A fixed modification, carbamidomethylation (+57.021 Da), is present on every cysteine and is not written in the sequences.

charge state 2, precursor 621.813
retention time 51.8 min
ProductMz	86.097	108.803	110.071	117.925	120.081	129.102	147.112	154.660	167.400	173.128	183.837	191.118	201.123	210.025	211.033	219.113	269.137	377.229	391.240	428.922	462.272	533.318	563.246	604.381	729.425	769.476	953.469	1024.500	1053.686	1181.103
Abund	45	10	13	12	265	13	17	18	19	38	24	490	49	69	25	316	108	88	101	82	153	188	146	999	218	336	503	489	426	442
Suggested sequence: AFASDFAAAMIK
Est. probability: 0.99
Modified residues: none
Elemental formula: C57H87N13O16S
Monoisotopic mass: 1241.6114 Da
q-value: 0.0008
Residues whose order the peaks leave open: A1-F2, S4-A7, M10-I11
What each peak is:
y1 +K: 147.112
y3 +MI: 391.240
y4 +A: 462.272
y5 +A: 533.318
y9: 953.469
y10 +A: 1024.500
b2 +AF: 219.113
y1-H2O: 129.102
a2: 191.118
imm L/I: 86.097
imm F: 120.081

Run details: The peptides result from digestion with trypsin. Instrument of acquisition: Q Exactive.